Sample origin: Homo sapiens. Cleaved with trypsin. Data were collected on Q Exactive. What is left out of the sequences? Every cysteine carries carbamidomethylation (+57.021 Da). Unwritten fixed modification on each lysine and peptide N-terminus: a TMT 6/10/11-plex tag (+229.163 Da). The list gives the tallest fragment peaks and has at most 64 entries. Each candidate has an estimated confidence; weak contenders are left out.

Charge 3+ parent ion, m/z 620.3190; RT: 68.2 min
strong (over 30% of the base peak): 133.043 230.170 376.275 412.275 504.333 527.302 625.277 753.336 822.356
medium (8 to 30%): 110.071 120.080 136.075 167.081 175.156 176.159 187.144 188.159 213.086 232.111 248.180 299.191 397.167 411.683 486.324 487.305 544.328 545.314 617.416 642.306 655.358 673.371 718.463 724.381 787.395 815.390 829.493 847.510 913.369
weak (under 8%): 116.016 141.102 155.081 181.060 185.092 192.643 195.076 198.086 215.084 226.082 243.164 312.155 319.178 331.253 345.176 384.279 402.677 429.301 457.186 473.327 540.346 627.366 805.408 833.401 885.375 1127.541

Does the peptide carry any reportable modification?
Yes. What should be reported: phosphorylation on S1.

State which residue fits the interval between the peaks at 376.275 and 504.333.
The gap amounts to 128.058; the matching residue is glutamine (Q) at residue mass 128.059.

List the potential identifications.
S(ph)LDQCVETLQK
Probability correct: 99%

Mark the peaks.
| m/z | ion |
|---|---|
| 133.043 | imm. C(cam) |
| 230.170 | whole tag |
| 376.275 | y1 |
| 397.167 | b1 |
| 412.275 | b2-98 |
| 486.324 | y2-18 |
| 487.305 | y2-17 |
| 504.333 | y2 |
| 527.302 | b3-98 |
| 617.416 | y3 |
| 625.277 | b3 |
| 655.358 | b4-98 |
| 718.463 | y4 |
| 753.336 | b4 |
| 815.390 | b5-98 |
| 829.493 | y5-18 |
| 847.510 | y5 |
| 885.375 | a5 |
| 913.369 | b5 |

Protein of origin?
Zinc finger CCCH-type with G patch domain-containing protein (ZGPAT, Q8N5A5), residues 373 to 383.

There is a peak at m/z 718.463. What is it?
Ion: y4. m/z: 718.463. Corresponds to the last 4 residues (TLQK), charge 1+.

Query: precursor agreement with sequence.
Against the calculated m/z of 620.3177, the error is +2.1 ppm.

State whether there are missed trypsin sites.
The peptide contains none.